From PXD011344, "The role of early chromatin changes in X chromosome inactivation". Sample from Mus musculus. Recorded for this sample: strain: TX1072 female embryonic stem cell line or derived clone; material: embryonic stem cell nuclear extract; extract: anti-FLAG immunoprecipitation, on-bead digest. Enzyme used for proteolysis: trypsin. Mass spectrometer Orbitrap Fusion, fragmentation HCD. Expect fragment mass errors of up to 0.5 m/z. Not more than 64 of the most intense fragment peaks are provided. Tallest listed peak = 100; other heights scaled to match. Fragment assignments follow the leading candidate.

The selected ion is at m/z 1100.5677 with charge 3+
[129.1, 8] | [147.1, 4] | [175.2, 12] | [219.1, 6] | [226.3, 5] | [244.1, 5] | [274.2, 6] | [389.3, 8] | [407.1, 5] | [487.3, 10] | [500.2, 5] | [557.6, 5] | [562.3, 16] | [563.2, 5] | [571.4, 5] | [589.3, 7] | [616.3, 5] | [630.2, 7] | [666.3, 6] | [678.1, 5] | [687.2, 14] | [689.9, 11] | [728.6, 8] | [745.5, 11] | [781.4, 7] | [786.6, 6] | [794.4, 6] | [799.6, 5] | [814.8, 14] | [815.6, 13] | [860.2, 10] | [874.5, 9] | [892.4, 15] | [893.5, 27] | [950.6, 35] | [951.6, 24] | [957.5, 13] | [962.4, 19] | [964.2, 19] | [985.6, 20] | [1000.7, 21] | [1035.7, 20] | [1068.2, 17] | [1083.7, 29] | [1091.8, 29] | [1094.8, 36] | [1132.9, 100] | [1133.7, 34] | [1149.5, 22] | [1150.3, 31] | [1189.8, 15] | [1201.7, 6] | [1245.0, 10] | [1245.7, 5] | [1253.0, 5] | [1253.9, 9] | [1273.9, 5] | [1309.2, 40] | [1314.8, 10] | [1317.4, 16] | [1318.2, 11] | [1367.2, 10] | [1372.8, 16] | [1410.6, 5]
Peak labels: 129.1 y1-H2O, 147.1 y1, 219.1 b2, 562.3 y6, 563.2 y6 M+1, 666.3 b7, 687.2 y13²⁺, 786.6 y15²⁺, 794.4 b8, 950.6 y9, 951.6 y9 M+1, 1094.8 precursor-H2O³⁺, 1132.9 y22²⁺, 1253.9 y24²⁺, 1367.2 y26²⁺, 1372.8 y13
Candidates, best first:
* FASSSSVQQ[Deamidated]IPASHGKDAQPVLLPYKPSGSSK (very weak)
* FASSSSVQQIPASHGKDAQ[Deamidated]PVLLPYKPSGSSK (very weak)
* FASSSSVQ[Deamidated]QIPASHGKDAQPVLLPYKPSGSSK (very weak)
Localization is not certain.